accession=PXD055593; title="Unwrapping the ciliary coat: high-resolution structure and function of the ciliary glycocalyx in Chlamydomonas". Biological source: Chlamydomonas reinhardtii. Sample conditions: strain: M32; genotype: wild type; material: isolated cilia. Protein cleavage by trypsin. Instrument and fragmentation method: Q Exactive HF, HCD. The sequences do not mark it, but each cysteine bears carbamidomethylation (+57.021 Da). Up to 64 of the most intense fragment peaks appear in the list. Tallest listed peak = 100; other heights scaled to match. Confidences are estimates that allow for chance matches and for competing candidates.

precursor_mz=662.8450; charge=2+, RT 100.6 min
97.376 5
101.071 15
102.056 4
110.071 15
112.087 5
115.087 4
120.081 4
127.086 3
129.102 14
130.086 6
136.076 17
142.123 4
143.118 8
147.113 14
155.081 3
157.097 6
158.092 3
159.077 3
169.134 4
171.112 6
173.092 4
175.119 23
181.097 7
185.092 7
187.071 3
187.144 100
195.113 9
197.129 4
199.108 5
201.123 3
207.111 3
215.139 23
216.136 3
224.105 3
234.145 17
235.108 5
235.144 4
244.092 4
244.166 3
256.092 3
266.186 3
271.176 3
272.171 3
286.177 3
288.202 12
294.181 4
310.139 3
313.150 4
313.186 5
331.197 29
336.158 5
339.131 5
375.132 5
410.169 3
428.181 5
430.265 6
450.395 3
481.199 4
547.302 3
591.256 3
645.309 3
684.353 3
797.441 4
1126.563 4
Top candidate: PTEAELHQMIR - 0.99
Modified residues: none
Chemical formula: C56H93N17O18S
Calculated monoisotopic mass: 1323.6605 Da
Precursor mass error: +11.3 ppm
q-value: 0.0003
Species: Chlamydomonas reinhardtii
Termini: one end was not made by the enzyme
Ion assignments:
Q immonium: 101.071
E immonium: 102.056
H immonium: 110.071
R-NH3 immonium: 112.087
y1-NH3: 158.092
a2: 171.112
y1: 175.119
b2-H2O: 181.097
b2: 199.108
y2-NH3: 271.176
y2: 288.202
b3-H2O: 310.139
y4: 547.302
y5: 684.353
y6: 797.441
y9: 1126.563